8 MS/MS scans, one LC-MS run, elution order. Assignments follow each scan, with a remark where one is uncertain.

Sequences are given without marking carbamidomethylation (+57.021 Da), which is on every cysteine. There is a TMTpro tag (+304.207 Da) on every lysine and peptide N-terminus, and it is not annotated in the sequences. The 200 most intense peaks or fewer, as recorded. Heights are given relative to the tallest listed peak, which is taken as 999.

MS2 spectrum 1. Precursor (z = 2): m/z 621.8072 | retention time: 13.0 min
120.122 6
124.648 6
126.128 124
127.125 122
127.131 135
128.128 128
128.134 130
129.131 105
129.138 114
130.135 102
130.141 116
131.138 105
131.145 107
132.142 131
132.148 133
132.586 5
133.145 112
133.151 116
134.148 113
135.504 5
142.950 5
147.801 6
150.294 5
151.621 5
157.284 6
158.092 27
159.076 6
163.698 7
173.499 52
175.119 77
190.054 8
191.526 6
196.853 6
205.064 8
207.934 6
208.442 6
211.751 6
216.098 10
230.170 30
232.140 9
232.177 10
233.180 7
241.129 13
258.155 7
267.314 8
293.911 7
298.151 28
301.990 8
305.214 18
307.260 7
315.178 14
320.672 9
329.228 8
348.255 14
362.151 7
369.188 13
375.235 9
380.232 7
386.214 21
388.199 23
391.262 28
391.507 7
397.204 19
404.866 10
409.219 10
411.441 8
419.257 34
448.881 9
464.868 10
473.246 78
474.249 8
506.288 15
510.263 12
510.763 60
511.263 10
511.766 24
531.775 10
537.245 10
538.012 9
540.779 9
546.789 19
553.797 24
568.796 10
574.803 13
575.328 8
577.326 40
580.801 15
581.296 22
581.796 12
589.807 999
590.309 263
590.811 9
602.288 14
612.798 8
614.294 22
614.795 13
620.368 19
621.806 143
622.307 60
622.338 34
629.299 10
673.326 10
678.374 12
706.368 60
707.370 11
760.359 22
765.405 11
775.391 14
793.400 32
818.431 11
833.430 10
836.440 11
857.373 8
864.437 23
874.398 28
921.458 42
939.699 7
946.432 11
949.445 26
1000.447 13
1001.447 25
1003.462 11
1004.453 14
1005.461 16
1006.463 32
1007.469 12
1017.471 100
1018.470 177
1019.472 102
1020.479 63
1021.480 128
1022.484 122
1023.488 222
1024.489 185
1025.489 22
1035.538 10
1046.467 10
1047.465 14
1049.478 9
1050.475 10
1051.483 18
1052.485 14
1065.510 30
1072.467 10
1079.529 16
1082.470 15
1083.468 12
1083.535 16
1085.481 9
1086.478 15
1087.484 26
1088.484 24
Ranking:
1. NSAESAGM(+15.99)R, 90%
Modified residues: oxidation on M8 | Intensity explained: 63% | Order not fixed by the main ion series: none
Peak annotations:
y1: 175.119
y5: 537.245
b1: 419.257
b2: 506.288
b3: 577.326
b4: 706.368
b5: 793.400
b6: 864.437
b7: 921.458
y1-NH3: 158.092
y2-CH4SO: 258.155
y3-CH4SO: 315.178
y3-NH3: 362.151
y4-CH4SO: 386.214
y5-CH4SO: 473.246
y6-CH4SO: 602.288
y7-CH4SO: 673.326
y8-CH4SO: 760.359
b5-H2O: 775.391
b8-H2O: 1050.475
a1: 391.262
a4: 678.374
a5: 765.405
a6: 836.440
parent-CH4SO^2+: 589.807
parent-H2O^2+: 612.798
parent^2+: 621.806
intact tag: 305.214
tag reporter: 126.128
tag reporter: 127.125
tag reporter: 127.131
tag reporter: 128.128
tag reporter: 128.134
tag reporter: 129.131
tag reporter: 129.138
tag reporter: 130.135
tag reporter: 130.141
tag reporter: 131.138
tag reporter: 131.145
tag reporter: 132.142
tag reporter: 132.148
tag reporter: 133.145
tag reporter: 133.151
tag reporter: 134.148
y5-CH4SO isotope: 474.249
parent-CH4SO^2+ isotope: 590.309
parent-CH4SO^2+ 2nd isotope: 590.811
parent^2+ isotope: 622.307
b4 isotope: 707.370

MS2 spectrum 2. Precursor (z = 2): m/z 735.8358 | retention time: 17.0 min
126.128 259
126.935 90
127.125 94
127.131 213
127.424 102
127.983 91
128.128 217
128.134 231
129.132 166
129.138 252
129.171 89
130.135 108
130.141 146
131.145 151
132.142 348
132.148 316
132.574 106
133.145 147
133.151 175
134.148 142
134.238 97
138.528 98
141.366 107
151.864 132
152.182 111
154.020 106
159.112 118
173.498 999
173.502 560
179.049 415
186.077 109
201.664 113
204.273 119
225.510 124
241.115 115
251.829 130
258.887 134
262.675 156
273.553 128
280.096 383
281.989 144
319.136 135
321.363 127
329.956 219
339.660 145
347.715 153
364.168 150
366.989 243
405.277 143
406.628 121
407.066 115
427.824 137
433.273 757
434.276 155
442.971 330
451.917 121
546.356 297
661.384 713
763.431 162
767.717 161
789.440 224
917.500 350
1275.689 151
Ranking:
1. QIDQQNCTC, 99%
Modified residues: only the fixed ones | Intensity explained: 49% | Order not fixed by the main ion series: N6-C7
Peak annotations:
y1: 179.049
y2: 280.096
b1: 433.273
b2: 546.356
b3: 661.384
b4: 789.440
b5: 917.500
a1: 405.277
tag reporter: 126.128
tag reporter: 127.125
tag reporter: 127.131
tag reporter: 128.128
tag reporter: 128.134
tag reporter: 129.132
tag reporter: 129.138
tag reporter: 130.135
tag reporter: 130.141
tag reporter: 131.145
tag reporter: 132.142
tag reporter: 132.148
tag reporter: 133.145
tag reporter: 133.151
tag reporter: 134.148
b1 isotope: 434.276

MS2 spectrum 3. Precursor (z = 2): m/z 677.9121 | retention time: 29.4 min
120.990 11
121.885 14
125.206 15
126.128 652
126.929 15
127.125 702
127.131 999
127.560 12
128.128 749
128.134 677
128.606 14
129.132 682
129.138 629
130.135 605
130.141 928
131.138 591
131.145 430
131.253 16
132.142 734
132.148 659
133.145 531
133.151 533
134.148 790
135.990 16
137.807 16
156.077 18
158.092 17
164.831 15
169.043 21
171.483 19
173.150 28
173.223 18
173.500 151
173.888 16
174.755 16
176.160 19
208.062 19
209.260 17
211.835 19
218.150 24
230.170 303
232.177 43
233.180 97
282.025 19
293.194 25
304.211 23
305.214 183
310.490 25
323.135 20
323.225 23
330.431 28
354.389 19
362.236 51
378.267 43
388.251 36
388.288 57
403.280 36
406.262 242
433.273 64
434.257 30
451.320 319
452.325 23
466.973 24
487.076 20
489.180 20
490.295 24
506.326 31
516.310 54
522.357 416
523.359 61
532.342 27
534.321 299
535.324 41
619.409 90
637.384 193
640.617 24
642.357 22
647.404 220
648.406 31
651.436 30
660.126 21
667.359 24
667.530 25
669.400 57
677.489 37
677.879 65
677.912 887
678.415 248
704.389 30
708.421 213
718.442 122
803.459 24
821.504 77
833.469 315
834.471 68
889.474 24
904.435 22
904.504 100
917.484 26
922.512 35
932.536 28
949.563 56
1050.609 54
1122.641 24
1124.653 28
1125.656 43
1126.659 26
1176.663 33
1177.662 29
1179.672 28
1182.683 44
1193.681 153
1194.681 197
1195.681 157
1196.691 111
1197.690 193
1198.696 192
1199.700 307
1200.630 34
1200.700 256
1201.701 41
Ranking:
1. TQIADAK, 99%
Modified residues: only the fixed ones | Intensity explained: 80% | Order not fixed by the main ion series: none
Peak annotations:
y1: 451.320
y2: 522.357
y3: 637.384
y4: 708.421
y5: 821.504
y6: 949.563
b1: 406.262
b2: 534.321
b3: 647.404
b4: 718.442
b5: 833.469
b6: 904.504
y6-NH3: 932.536
b2-H2O: 516.310
a1: 378.267
a2: 506.326
a3: 619.409
parent-NH3^2+: 669.400
parent^2+: 677.912
intact tag: 305.214
tag reporter: 126.128
tag reporter: 127.125
tag reporter: 127.131
tag reporter: 128.128
tag reporter: 128.134
tag reporter: 129.132
tag reporter: 129.138
tag reporter: 130.135
tag reporter: 130.141
tag reporter: 131.138
tag reporter: 131.145
tag reporter: 132.142
tag reporter: 132.148
tag reporter: 133.145
tag reporter: 133.151
tag reporter: 134.148
y1 isotope: 452.325
y2 isotope: 523.359
b2 isotope: 535.324
b3 isotope: 648.406
parent^2+ isotope: 678.415
b5 isotope: 834.471

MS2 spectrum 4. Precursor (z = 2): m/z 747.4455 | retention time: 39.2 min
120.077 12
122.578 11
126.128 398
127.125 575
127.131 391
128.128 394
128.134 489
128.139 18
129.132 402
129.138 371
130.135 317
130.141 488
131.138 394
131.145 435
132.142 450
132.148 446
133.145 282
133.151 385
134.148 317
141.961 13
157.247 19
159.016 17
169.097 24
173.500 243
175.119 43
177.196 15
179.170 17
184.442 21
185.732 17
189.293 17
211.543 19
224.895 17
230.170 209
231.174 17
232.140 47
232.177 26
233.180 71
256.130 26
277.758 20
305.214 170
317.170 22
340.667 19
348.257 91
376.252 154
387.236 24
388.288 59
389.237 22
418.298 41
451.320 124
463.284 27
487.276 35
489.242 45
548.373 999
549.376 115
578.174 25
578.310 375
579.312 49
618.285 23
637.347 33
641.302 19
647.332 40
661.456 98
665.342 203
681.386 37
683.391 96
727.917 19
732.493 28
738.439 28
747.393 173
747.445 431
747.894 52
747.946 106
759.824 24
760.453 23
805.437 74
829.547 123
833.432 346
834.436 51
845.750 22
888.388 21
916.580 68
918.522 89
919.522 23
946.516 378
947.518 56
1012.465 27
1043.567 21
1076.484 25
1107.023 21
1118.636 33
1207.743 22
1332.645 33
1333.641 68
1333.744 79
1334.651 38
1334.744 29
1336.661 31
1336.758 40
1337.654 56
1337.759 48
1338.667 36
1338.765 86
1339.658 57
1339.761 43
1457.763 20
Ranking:
1. ADIDNLPK, 80%
Peak annotations:
y1: 451.320
y2: 548.373
y3: 661.456
y7: 1118.636
b1: 376.252
b5: 833.432
b6: 946.516
b7: 1043.567
a1: 348.257
a2: 463.284
a5: 805.437
a6: 918.522
parent-H2O^2+: 738.439
parent^2+: 747.445
intact tag: 305.214
tag reporter: 126.128
tag reporter: 127.125
tag reporter: 127.131
tag reporter: 128.128
tag reporter: 128.134
tag reporter: 128.139
tag reporter: 129.132
tag reporter: 129.138
tag reporter: 130.135
tag reporter: 130.141
tag reporter: 131.138
tag reporter: 131.145
tag reporter: 132.142
tag reporter: 132.148
tag reporter: 133.145
tag reporter: 133.151
tag reporter: 134.148
y2 isotope: 549.376
parent^2+ isotope: 747.946
b5 isotope: 834.436
a6 isotope: 919.522
b6 isotope: 947.518

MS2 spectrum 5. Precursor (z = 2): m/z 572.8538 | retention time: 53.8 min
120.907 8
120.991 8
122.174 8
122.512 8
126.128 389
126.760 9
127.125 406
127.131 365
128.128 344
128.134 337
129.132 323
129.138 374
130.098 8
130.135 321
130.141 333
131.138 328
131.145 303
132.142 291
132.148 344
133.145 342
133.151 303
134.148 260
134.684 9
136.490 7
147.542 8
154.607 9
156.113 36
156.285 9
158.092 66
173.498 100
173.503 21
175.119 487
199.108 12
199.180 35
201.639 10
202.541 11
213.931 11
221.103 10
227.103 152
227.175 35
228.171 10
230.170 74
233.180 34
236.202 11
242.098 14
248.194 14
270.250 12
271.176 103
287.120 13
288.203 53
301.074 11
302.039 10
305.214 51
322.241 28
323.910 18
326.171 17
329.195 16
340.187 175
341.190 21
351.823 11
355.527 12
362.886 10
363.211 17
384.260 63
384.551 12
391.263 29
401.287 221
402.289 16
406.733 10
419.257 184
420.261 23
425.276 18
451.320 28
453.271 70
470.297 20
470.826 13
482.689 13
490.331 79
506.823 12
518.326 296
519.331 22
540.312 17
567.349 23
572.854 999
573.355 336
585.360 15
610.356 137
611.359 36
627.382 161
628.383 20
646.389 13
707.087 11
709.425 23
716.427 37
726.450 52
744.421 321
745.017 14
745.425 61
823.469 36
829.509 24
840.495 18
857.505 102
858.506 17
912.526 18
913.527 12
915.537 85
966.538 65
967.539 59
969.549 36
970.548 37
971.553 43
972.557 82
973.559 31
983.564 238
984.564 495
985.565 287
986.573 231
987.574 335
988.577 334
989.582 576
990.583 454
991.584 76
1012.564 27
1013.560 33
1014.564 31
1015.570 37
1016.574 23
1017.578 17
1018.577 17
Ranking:
1. NVPEILR, 90%
Modified residues: only the fixed ones | Intensity explained: 68% | Order not fixed by the main ion series: P3-E4
Peak annotations:
y1: 175.119
y2: 288.203
y3: 401.287
y5: 627.382
y6: 726.450
b1: 419.257
b2: 518.326
b4: 744.421
b5: 857.505
y1-NH3: 158.092
y2-NH3: 271.176
y3-NH3: 384.260
y5-NH3: 610.356
y6-NH3: 709.425
a1: 391.263
a2: 490.331
a4: 716.427
a5: 829.509
parent^2+: 572.854
internal PE-CO: 199.108
internal IL-CO: 199.180
internal PE: 227.103
internal IL: 227.175
internal VPE: 326.171
internal PEI: 340.187
internal PEIL: 453.271
intact tag: 305.214
tag reporter: 126.128
tag reporter: 127.125
tag reporter: 127.131
tag reporter: 128.128
tag reporter: 128.134
tag reporter: 129.132
tag reporter: 129.138
tag reporter: 130.135
tag reporter: 130.141
tag reporter: 131.138
tag reporter: 131.145
tag reporter: 132.142
tag reporter: 132.148
tag reporter: 133.145
tag reporter: 133.151
tag reporter: 134.148
internal PEI isotope: 341.190
y3 isotope: 402.289
b1 isotope: 420.261
b2 isotope: 519.331
parent^2+ isotope: 573.355
y5-NH3 isotope: 611.359
y5 isotope: 628.383
b4 isotope: 745.425
b5 isotope: 858.506

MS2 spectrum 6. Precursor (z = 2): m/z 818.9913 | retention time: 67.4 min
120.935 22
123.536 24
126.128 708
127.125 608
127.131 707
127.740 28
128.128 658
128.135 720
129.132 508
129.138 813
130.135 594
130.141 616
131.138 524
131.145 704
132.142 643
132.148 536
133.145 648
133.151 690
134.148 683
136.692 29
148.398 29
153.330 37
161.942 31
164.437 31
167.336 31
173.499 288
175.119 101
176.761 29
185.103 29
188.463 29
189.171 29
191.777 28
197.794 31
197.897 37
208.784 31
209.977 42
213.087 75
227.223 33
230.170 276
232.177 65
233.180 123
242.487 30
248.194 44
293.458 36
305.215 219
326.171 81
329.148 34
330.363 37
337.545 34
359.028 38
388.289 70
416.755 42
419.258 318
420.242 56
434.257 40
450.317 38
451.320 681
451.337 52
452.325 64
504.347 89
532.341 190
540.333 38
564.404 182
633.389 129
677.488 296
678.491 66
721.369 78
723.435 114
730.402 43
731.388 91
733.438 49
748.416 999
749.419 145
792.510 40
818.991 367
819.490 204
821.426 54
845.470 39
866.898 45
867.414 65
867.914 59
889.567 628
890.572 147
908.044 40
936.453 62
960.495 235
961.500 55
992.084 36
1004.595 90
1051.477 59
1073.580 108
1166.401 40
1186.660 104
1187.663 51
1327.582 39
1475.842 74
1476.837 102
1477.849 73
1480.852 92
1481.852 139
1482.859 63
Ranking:
1. NLTDPDLIK, 99%
Modified residues: only the fixed ones | Intensity explained: 83% | Order not fixed by the main ion series: none
Peak annotations:
y1: 451.320
y2: 564.404
y3: 677.488
y4: 792.510
y5: 889.567
y6: 1004.595
b1: 419.258
b2: 532.341
b3: 633.389
b4: 748.416
b5: 845.470
b6: 960.495
b7: 1073.580
b8: 1186.660
b4-H2O: 730.402
b4-NH3: 731.388
a2: 504.347
parent^2+: 818.991
internal DP: 213.087
internal PDL: 326.171
intact tag: 305.215
tag reporter: 126.128
tag reporter: 127.125
tag reporter: 127.131
tag reporter: 128.128
tag reporter: 128.135
tag reporter: 129.132
tag reporter: 129.138
tag reporter: 130.135
tag reporter: 130.141
tag reporter: 131.138
tag reporter: 131.145
tag reporter: 132.142
tag reporter: 132.148
tag reporter: 133.145
tag reporter: 133.151
tag reporter: 134.148
y1 isotope: 452.325
y3 isotope: 678.491
b4 isotope: 749.419
parent^2+ isotope: 819.490
y5 isotope: 890.572
b6 isotope: 961.500
b8 isotope: 1187.663

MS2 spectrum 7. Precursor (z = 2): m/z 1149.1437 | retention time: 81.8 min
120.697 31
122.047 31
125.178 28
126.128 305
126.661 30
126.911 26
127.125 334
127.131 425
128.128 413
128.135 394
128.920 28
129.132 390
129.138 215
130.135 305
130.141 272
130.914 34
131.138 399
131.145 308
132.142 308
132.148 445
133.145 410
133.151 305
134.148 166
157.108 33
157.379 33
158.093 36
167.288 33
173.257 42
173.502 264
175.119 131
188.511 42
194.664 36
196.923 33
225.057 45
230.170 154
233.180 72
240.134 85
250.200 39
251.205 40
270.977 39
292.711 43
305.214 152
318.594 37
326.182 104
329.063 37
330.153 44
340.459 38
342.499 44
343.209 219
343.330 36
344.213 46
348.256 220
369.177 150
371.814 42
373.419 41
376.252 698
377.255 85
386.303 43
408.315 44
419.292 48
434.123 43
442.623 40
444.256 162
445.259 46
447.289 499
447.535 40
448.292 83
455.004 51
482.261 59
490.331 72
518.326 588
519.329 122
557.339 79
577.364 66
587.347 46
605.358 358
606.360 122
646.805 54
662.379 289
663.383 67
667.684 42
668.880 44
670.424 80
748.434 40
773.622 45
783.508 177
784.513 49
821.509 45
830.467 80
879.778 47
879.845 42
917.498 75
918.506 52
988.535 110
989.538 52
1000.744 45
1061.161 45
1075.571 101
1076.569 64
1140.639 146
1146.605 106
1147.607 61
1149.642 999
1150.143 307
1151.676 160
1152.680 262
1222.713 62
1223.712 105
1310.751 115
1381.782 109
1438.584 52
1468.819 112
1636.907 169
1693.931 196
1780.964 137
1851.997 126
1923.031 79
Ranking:
1. AAASGPASASAPAAEILLTPAR, 99%
Modified residues: only the fixed ones | Intensity explained: 70% | Order not fixed by the main ion series: P6-A7, P12-E15, P20-A21
Peak annotations:
y1: 175.119
y3: 343.209
y4: 444.256
y5: 557.339
y6: 670.424
y7: 783.508
y11: 1151.676
y12: 1222.713
b1: 376.252
b2: 447.289
b3: 518.326
b4: 605.358
b5: 662.379
b7: 830.467
b8: 917.498
b9: 988.535
b10: 1075.571
b11: 1146.605
y1-H2O: 157.108
y1-NH3: 158.093
y3-NH3: 326.182
b4-H2O: 587.347
a1: 348.256
a2: 419.292
a3: 490.331
a4: 577.364
parent-NH3^2+: 1140.639
internal APA: 240.134
internal PAAE: 369.177
internal PAAEI: 482.261
intact tag: 305.214
tag reporter: 126.128
tag reporter: 127.125
tag reporter: 127.131
tag reporter: 128.128
tag reporter: 128.135
tag reporter: 129.132
tag reporter: 129.138
tag reporter: 130.135
tag reporter: 130.141
tag reporter: 131.138
tag reporter: 131.145
tag reporter: 132.142
tag reporter: 132.148
tag reporter: 133.145
tag reporter: 133.151
tag reporter: 134.148
y3 isotope: 344.213
b1 isotope: 377.255
y4 isotope: 445.259
b2 isotope: 448.292
b3 isotope: 519.329
b4 isotope: 606.360
b5 isotope: 663.383
y7 isotope: 784.513
b8 isotope: 918.506
b9 isotope: 989.538
b10 isotope: 1076.569
b11 isotope: 1147.607

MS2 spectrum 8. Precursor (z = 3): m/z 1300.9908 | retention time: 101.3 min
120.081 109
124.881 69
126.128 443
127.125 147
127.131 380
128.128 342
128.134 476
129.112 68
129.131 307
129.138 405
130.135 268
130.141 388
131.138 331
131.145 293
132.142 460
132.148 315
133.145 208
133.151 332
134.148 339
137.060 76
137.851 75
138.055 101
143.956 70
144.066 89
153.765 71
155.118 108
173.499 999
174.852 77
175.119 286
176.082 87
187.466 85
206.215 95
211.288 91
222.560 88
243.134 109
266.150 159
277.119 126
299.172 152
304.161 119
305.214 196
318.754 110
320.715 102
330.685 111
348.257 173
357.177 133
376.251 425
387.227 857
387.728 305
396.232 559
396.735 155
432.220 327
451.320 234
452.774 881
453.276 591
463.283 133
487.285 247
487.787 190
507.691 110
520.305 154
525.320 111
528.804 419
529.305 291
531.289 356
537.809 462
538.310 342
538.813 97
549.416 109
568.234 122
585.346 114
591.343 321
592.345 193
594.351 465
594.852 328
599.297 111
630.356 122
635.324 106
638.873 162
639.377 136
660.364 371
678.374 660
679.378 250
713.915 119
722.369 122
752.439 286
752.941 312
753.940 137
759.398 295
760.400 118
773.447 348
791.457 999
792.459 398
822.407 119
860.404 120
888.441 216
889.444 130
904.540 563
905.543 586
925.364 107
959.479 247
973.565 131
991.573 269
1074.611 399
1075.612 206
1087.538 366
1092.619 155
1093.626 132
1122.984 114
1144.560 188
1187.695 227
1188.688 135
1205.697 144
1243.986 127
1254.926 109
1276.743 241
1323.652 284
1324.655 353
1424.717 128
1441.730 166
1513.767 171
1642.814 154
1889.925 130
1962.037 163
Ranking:
1. ASGASILSTLANLEGEETFEATM(+15.99)LGQAEEVVQER, 90%
Modified residues: oxidation on M23 | Intensity explained: 57% | Order not fixed by the main ion series: N12-L24
Peak annotations:
y1: 175.119
y2: 304.161
y3: 432.220
y4: 531.289
y4^2+: 266.150
y5: 630.356
y6: 759.398
y7: 888.441
y8: 959.479
y9: 1087.538
y10: 1144.560
b1: 376.251
b2: 463.283
b3: 520.305
b4: 591.343
b5: 678.374
b6: 791.457
b7: 904.540
b8: 991.573
b9: 1092.619
b10: 1205.697
b11: 1276.743
y13-CH4SO: 1441.730
y17-CH4SO: 1889.925
b5-H2O: 660.364
b6-H2O: 773.447
b8-H2O: 973.565
b9-H2O: 1074.611
b10-H2O: 1187.695
a1: 348.257
internal LE: 243.134
internal FE: 277.119
internal LAN: 299.172
internal NLE: 357.177
imm F: 120.081
imm R: 129.112
intact tag: 305.214
tag reporter: 126.128
tag reporter: 127.125
tag reporter: 127.131
tag reporter: 128.128
tag reporter: 128.134
tag reporter: 129.131
tag reporter: 129.138
tag reporter: 130.135
tag reporter: 130.141
tag reporter: 131.138
tag reporter: 131.145
tag reporter: 132.142
tag reporter: 132.148
tag reporter: 133.145
tag reporter: 133.151
tag reporter: 134.148
b4 isotope: 592.345
b5 isotope: 679.378
y6 isotope: 760.400
b6 isotope: 792.459
y7 isotope: 889.444
b7 isotope: 905.543
b9-H2O isotope: 1075.612
b9 isotope: 1093.626

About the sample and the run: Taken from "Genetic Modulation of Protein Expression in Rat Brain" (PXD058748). The analysed material came from Rattus norvegicus. The proteins had been digested by trypsin. The instrument in this experiment was Orbitrap Fusion; ions were fragmented by HCD.